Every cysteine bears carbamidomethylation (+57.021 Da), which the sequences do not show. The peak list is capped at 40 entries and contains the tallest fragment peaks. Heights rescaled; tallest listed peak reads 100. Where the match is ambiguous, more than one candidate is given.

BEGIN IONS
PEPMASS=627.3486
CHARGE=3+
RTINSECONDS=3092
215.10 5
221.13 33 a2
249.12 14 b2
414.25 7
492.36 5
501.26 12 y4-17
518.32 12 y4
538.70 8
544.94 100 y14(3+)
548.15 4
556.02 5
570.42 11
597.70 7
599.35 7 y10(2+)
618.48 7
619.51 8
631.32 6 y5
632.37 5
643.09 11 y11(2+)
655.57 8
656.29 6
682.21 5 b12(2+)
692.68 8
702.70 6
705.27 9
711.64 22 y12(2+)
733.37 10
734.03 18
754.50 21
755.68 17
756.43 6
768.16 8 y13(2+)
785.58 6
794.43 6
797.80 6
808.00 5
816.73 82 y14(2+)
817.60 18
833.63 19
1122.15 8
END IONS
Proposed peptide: TFPLHSPIIDKIEVDR
Probability: 90%
Modified residues: none
Precursor mass error: +1.9 ppm
Backbone bonds with an ion: 7 of 15
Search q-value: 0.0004
From protein: Large ribosomal subunit protein bL19 (rplS, U1EUT1)
Species: Cutibacterium granulosum
Precursor neutral mass: 1879.024 Da
Residues the ladder does not order: T1-F2, P7-K11, E13-R16

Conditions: Taxon: Cutibacterium granulosum DSM 20700. Proteolysis: trypsin. Tandem mass spectra were obtained on Orbitrap Fusion Lumos by means of CID fragmentation. Fragment masses are of low resolution, good to about 0.5 m/z.